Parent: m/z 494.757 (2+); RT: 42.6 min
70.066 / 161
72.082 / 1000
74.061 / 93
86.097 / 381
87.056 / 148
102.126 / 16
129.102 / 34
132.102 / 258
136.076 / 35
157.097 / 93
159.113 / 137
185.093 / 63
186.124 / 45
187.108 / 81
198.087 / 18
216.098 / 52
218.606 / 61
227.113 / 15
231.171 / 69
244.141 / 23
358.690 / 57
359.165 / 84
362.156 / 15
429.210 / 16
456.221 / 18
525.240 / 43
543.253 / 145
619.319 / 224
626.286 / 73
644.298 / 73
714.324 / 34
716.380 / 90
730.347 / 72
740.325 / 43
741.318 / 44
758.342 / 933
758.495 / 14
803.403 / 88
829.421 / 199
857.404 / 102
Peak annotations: 132.102 [y1 +I] | 231.171 [y2 +V] | 244.141 [b2 +SR] | 359.165 [b3 +D] | 456.221 [b4 +P] | 543.253 [b5 +S] | 644.298 [b6 +T] | 758.342 [b7 +N] | 857.404 [b8 +V] | 429.210 [b8++] | 227.113 [b2-NH3] | 525.240 [b5-H2O] | 626.286 [b6-H2O] | 740.325 [b7-H2O] | 741.318 [b7-NH3] | 730.347 [a7] | 829.421 [a8] | 157.097 [internal-PS-CO] | 185.093 [internal-PS] | 198.087 [internal-TN-H2O] | 216.098 [internal-TN] | 70.066 [imm(P)] | 72.082 [imm(V)] | 74.061 [imm(T)] | 86.097 [imm(L/I)] | 87.056 [imm(N)]
Plausible peptides:
#1 SRDPSTNVI (0.99)
Modifications: none
Chemical formula: C40H69N13O16
Calculated mass: 987.4985 Da
Bond coverage: 7 of 8
From protein: Proton-coupled zinc antiporter SLC30A9, mitochondrial (SLC30A9, Q6PML9)
Protein's organism: Homo sapiens
Observed mass: 987.499 Da

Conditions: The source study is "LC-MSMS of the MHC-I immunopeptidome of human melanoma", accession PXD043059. Organism of origin: Homo sapiens. Recorded for this sample: extract: MHC class I immunoprecipitated peptides. Keep in mind that nobody digested this sample with a protease before measuring it. MS/MS acquired on orbitrap.